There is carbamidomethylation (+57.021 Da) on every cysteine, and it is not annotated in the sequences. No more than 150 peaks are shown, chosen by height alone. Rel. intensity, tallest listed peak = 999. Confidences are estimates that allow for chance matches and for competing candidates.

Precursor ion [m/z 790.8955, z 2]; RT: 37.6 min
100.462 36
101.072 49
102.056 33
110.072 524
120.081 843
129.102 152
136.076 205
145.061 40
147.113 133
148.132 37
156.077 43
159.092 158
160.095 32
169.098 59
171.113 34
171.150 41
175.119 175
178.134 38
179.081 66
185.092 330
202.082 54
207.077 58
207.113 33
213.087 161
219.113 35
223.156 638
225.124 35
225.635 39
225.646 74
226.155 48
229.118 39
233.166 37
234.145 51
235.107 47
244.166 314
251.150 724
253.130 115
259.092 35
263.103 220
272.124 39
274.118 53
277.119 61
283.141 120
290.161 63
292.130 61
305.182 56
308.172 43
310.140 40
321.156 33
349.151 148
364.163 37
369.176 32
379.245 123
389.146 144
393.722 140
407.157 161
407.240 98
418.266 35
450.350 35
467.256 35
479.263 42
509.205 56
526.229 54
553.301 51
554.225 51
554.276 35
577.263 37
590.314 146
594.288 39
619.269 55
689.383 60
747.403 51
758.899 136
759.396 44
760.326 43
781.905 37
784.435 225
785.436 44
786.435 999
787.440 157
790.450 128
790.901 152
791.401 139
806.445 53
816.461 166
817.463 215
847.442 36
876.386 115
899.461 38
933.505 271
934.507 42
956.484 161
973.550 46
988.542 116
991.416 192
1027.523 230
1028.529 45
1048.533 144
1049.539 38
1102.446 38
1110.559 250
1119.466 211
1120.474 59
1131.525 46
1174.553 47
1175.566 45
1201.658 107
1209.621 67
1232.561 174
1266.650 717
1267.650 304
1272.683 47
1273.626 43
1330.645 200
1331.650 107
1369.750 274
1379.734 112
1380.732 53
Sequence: HLGVM(+15.99)AGDIYSVFR
Probability: 99%
PTMs: oxidation on M5 | Chemical formula: C71H109N19O20S | Monoisotopic mass: 1579.7817 Da | Precursor mass error: -3.3 ppm | Share of listed intensity explained: 44%
Labelled peaks: H immonium = 110.072 | F immonium = 120.081 | Y immonium = 136.076 | y1 = 175.119 | a2 = 223.156 | b2 = 251.150 | b3-H2O = 290.161 | b3 = 308.172 | a4 = 379.245 | b4 = 407.240 | b5 = 554.276 | precursor-CH4SO²⁺ = 758.899 | precursor-CH4SO²⁺ M+1 = 759.396 | y6 = 784.435 | y6 M+1 = 785.436 | precursor²⁺ = 790.901 | precursor²⁺ M+1 = 791.401 | y7 = 899.461 | y8 = 956.484 | y9 = 1027.523 | y9 M+1 = 1028.529 | y10-CH4SO = 1110.559 | y10 = 1174.553 | y10 M+1 = 1175.566 | y11-CH4SO = 1209.621 | y12-CH4SO = 1266.650 | y12-CH4SO M+1 = 1267.650 | y11 = 1273.626 | y12 = 1330.645 | y12 M+1 = 1331.650 | y13-CH4SO = 1379.734 | y13-CH4SO M+1 = 1380.732

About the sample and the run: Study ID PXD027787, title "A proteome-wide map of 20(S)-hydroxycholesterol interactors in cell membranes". The sample analysed here came from Mus musculus. Conditions of this sample: strain: NIH3T3; material: cell lysate; extract: biotinylated 20(S)-hydroxycholesterol probe pulldown. Proteins were proteolysed with trypsin. Fragmentation | HCD.